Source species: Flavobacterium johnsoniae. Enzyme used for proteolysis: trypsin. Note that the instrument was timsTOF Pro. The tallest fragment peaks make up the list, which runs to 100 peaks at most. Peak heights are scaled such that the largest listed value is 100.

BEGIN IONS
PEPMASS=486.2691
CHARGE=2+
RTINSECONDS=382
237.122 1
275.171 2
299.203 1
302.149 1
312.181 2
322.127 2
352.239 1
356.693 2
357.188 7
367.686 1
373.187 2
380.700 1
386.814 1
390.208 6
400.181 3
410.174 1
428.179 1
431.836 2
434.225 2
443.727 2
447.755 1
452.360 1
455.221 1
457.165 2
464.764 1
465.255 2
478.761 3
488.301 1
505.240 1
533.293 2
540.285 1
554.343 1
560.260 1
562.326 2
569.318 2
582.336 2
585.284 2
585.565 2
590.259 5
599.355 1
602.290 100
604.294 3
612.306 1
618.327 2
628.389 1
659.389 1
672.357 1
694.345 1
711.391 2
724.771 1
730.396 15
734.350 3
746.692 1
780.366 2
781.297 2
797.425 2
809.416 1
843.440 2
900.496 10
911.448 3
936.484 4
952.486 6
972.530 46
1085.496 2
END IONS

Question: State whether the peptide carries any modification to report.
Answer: Nope.

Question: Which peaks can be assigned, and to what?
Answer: 390.208 = y3 | 505.240 = y4 | 602.290 = y5 | 730.396 = y6 | 900.496 = y8 | 582.336 = b6 | 797.425 = b8 | 373.187 = y3-NH3 | 356.693 = y6-H2O²⁺ | 357.188 = y6-NH3²⁺ | 352.239 = b4-H2O | 428.179 = int(PDSQ)

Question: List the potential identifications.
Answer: AGLKPDSQR
Certainty: near certain, 99%